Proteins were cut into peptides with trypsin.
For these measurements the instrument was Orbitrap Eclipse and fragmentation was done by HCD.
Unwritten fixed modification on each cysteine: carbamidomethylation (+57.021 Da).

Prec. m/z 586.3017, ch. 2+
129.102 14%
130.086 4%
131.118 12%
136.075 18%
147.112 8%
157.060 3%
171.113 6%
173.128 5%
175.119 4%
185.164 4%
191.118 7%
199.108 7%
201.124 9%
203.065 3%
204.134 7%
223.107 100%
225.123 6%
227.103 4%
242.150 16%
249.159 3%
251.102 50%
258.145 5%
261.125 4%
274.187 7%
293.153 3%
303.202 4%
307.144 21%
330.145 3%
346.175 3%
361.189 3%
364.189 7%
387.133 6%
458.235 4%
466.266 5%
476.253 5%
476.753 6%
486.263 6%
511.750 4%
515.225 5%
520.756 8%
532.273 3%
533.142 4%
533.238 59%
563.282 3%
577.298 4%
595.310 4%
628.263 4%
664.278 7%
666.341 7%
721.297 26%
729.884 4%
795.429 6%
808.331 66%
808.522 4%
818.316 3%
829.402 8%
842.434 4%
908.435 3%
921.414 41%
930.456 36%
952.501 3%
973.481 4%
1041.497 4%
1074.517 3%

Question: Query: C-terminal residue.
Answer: It is lysine (K).

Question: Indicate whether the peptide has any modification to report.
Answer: No, none to report.

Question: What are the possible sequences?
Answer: IQTYAEYVGK (near certain, 99%)

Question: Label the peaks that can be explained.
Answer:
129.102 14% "y1-H2O"
130.086 4% "y1-NH3"
131.118 12% "?"
136.075 18% "imm Y"
147.112 8% "y1"
157.060 3% "?"
171.113 6% "?"
173.128 5% "?"
175.119 4% "?"
185.164 4% "?"
191.118 7% "?"
199.108 7% "?"
201.124 9% "?"
203.065 3% "?"
204.134 7% "y2"
223.107 100% "?"
225.123 6% "b2-NH3"
227.103 4% "?"
242.150 16% "b2"
249.159 3% "?"
251.102 50% "?"
258.145 5% "?"
261.125 4% "?"
274.187 7% "?"
293.153 3% "?"
303.202 4% "y3"
307.144 21% "?"
330.145 3% "?"
346.175 3% "?"
361.189 3% "?"
364.189 7% "?"
387.133 6% "?"
458.235 4% "?"
466.266 5% "y4"
476.253 5% "?"
476.753 6% "?"
486.263 6% "?"
511.750 4% "?"
515.225 5% "?"
520.756 8% "y9-H2O 2+"
532.273 3% "?"
533.142 4% "?"
533.238 59% "?"
563.282 3% "?"
577.298 4% "b5"
595.310 4% "y5"
628.263 4% "?"
664.278 7% "?"
666.341 7% "y6"
721.297 26% "?"
729.884 4% "?"
795.429 6% "?"
808.331 66% "?"
808.522 4% "?"
818.316 3% "?"
829.402 8% "y7"
842.434 4% "?"
908.435 3% "?"
921.414 41% "?"
930.456 36% "y8"
952.501 3% "?"
973.481 4% "?"
1041.497 4% "?"
1074.517 3% "?"
Probably co-isolated: SYLSGMPECK, 2+, precursor 586.26. Ions: b2 = 251.102 | y2 = 307.144 | b3 = 364.189 | y4 = 533.238 | y5 = 664.278 | y6 = 721.297 | y7 = 808.331 | y8 = 921.414